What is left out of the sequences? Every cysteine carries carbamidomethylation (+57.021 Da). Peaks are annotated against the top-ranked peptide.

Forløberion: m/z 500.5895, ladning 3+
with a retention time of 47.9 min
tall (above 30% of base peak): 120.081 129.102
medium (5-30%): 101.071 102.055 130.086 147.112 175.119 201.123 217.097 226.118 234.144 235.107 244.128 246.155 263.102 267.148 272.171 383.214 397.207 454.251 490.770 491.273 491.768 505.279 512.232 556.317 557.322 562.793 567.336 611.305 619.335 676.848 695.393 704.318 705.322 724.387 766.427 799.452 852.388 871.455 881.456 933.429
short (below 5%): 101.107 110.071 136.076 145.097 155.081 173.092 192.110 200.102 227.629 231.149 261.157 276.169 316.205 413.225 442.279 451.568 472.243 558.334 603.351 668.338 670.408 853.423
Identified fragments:
- 175.119: y1
- 246.155: y2
- 383.214: y3
- 192.110: y3++
- 454.251: y4
- 227.629: y4++
- 567.336: y5
- 695.393: y6
- 766.427: y7
- 881.456: y8
- 505.279: y9++
- 562.793: y10++
- 619.335: y11++
- 413.225: y11+++
- 676.848: y12++
- 451.568: y12+++
- 263.102: b2
- 933.429: b8
- 668.338: y12-NH3++
- 235.107: a2
- 200.102: int(AQ)
- 244.128: int(DK)
- 472.243: int(DIDK)
- 101.071: immonium Q
- 101.107: immonium K
- 110.071: immonium H
- 120.081: immonium F
Plausible peptides:
* FDIDKDAQIAHAR (prob. 99%)
Calculated monoisotopic mass: 1498.7528 Da
Matched intensity: 50%
Bonds covered: 12 of 12
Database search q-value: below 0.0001
Measured neutral mass: 1498.747 Da
Looks chimeric with: KFLVDYSK/2 at m/z 500.28, with y1 147.112, y2 234.144, b2 276.169, y3 397.207, y4 512.232, b5 603.351, y5 611.305, y6 724.387, y7 871.455

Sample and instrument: Proteolysis: trypsin. For these measurements the instrument was Orbitrap Exploris 480 and fragmentation was done by HCD.